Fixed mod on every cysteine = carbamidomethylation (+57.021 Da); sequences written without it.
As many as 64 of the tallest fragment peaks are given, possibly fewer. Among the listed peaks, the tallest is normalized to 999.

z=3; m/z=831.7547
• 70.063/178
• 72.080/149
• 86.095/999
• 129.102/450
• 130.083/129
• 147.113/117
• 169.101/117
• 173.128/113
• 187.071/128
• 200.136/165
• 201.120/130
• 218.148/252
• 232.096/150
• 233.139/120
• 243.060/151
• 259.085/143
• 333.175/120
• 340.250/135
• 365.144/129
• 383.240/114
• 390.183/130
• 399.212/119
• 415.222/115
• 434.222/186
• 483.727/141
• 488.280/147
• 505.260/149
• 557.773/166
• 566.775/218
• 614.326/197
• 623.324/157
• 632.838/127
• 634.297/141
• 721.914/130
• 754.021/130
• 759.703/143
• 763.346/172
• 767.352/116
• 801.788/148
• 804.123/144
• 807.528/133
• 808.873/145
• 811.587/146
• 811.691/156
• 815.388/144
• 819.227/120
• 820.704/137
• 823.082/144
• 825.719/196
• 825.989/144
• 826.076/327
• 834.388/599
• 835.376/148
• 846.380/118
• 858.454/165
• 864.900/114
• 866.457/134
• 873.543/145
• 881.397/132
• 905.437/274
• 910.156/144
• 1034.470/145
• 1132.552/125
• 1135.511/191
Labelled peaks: 147.11 = y1; 218.15 = y2; 333.18 = y3; 434.22 = y4; 505.26 = y5; 634.30 = y6; 763.35 = y7; 834.39 = y8; 905.44 = y9; 1034.47 = y10; 1135.51 = y11; 200.14 = b2; 1132.55 = b10; 566.78 = b10++; 623.32 = b11++; 129.10 = y1-H2O; 201.12 = y2-NH3; 557.77 = b10-H2O++; 614.33 = b11-H2O++; 826.08 = precursor-NH3+++; 187.07 = int(DA); 70.06 = imm. P; 72.08 = imm. V; 86.10 = imm. L/I
ID: AKPYDEELVSILTEAAEEATDAK
ID confidence: firm, 99%
Not ruled out: none
Mods: none
Formula: C108H173N25O42
Calculated monoisotopic mass: 2492.2170 Da
Mass error: +10.1 ppm
Cleavages seen: 14 of 22
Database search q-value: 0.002
Source protein: Purine nucleoside phosphorylase (pnp, I3R2B5)
Position in protein: 129-151
Observed mass: 2492.242 Da

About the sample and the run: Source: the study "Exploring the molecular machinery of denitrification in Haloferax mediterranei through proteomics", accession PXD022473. Source species: Haloferax mediterranei ATCC 33500. Sample conditions: strain: R-4 (ATCC 33500); material: membrane fraction (detergent micelles); genotype: wild type; treatment: anaerobic with 50 mM nitrate (denitrifying); time: 6 days anaerobic incubation; medium: 20% salt water with 0.5% yeast extract; extract: Triton X-100 solubilised membrane proteins; method: reversed-phase peptide LC, positive ESI QTOF, Auto MS/MS. The proteins were cleaved with trypsin. Which fragmentation method? CID.